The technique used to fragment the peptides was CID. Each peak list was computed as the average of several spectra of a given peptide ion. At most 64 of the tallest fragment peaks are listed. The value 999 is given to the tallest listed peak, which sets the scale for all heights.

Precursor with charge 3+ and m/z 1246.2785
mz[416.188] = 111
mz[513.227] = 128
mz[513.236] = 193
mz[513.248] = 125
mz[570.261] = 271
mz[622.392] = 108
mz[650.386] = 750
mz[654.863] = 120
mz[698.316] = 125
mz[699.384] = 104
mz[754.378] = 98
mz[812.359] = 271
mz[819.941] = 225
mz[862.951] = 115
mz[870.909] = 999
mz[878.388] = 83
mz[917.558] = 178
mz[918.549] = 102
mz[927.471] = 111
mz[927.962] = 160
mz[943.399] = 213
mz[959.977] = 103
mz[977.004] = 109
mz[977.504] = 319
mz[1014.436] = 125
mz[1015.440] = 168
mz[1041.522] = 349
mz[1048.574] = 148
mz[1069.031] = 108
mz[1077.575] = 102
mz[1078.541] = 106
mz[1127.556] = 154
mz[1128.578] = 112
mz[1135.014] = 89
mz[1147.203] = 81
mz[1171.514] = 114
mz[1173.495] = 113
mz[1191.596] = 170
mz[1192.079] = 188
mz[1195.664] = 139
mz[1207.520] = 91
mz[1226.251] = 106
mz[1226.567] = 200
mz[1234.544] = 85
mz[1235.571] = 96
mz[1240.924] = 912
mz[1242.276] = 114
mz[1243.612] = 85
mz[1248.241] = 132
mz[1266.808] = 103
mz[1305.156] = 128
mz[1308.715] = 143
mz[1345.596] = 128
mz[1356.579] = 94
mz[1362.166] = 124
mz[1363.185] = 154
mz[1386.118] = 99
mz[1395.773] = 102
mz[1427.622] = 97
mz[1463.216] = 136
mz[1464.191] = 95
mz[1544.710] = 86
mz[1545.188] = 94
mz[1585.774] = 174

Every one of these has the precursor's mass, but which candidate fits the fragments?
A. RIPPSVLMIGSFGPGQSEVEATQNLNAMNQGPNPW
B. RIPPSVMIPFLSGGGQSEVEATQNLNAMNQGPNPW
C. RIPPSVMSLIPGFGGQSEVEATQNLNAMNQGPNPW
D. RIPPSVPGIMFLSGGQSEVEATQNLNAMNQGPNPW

D.

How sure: 0.99
Fragment ions:
416.19 y3
513.24 y4
570.26 y5
622.39 a6
650.39 b6
654.86 b12++
698.32 y6
812.36 y7
862.95 b17++
917.56 b9
918.55 b9 M+1
927.47 b18++
927.96 b18++ M+1
943.40 y8
977.00 b19++
1014.44 y9
1041.52 b20++
1048.57 b10
1127.56 b22++
1191.60 b23++
1192.08 b23++ M+1
1195.66 b11
1305.16 b25++
1308.72 b12
1362.17 b26++
1395.77 b13
1463.22 b28++